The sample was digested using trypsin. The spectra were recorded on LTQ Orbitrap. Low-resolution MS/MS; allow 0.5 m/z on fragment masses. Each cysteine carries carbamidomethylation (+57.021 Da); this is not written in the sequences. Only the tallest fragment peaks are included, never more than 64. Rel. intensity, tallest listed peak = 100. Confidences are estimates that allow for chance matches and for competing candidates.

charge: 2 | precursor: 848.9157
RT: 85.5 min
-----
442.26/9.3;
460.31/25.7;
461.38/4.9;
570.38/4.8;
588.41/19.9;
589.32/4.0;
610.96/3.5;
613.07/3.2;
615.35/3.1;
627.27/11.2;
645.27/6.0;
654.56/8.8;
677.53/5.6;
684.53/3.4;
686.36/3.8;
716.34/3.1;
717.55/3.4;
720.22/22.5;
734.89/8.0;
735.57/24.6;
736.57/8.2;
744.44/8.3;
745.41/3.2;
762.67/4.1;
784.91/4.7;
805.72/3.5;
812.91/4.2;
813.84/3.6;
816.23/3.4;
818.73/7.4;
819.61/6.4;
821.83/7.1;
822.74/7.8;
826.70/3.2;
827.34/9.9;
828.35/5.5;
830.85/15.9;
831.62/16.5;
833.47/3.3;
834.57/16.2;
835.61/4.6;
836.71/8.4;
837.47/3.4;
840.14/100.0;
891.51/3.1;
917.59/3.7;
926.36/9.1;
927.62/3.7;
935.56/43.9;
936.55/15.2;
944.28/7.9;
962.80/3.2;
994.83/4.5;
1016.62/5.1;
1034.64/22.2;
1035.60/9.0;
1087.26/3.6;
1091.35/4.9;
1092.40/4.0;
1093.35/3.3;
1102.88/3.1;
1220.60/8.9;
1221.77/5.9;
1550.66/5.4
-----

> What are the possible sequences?
EEMSWVTVFKPSEK, probability 0.99

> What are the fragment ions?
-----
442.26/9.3 y4-H2O;
460.31/25.7 y4;
461.38/4.9 y4 13C;
570.38/4.8 y5-H2O;
588.41/19.9 y5;
589.32/4.0 y5 13C;
610.96/3.5 ?;
613.07/3.2 ?;
615.35/3.1 ?;
627.27/11.2 ?;
645.27/6.0 b5-H2O;
654.56/8.8 y11++;
677.53/5.6 ?;
684.53/3.4 ?;
686.36/3.8 ?;
716.34/3.1 ?;
717.55/3.4 y6-H2O;
720.22/22.5 y12++;
734.89/8.0 ?;
735.57/24.6 y6;
736.57/8.2 y6 13C;
744.44/8.3 b6-H2O;
745.41/3.2 b6-H2O 13C;
762.67/4.1 ?;
784.91/4.7 ?;
805.72/3.5 ?;
812.91/4.2 ?;
813.84/3.6 ?;
816.23/3.4 ?;
818.73/7.4 ?;
819.61/6.4 ?;
821.83/7.1 ?;
822.74/7.8 ?;
826.70/3.2 ?;
827.34/9.9 ?;
828.35/5.5 ?;
830.85/15.9 ?;
831.62/16.5 ?;
833.47/3.3 ?;
834.57/16.2 y7;
835.61/4.6 y7 13C;
836.71/8.4 ?;
837.47/3.4 ?;
840.14/100.0 precursor-H2O++;
891.51/3.1 ?;
917.59/3.7 y8-H2O;
926.36/9.1 ?;
927.62/3.7 ?;
935.56/43.9 y8;
936.55/15.2 y8 13C;
944.28/7.9 ?;
962.80/3.2 ?;
994.83/4.5 ?;
1016.62/5.1 y9-H2O;
1034.64/22.2 y9;
1035.60/9.0 y9 13C;
1087.26/3.6 ?;
1091.35/4.9 ?;
1092.40/4.0 ?;
1093.35/3.3 ?;
1102.88/3.1 ?;
1220.60/8.9 b10-NH3 or y10;
1221.77/5.9 ?;
1550.66/5.4 ?
-----

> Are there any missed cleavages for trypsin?
Zero missed sites.

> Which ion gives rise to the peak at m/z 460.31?
At m/z 460.31 the ion is y4, which denotes the last 4 residues (PSEK), charge 1+.

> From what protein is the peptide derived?
Phosphopantothenoylcysteine decarboxylase subunit SIS2 (SIS2, P36024), residues 448 to 461.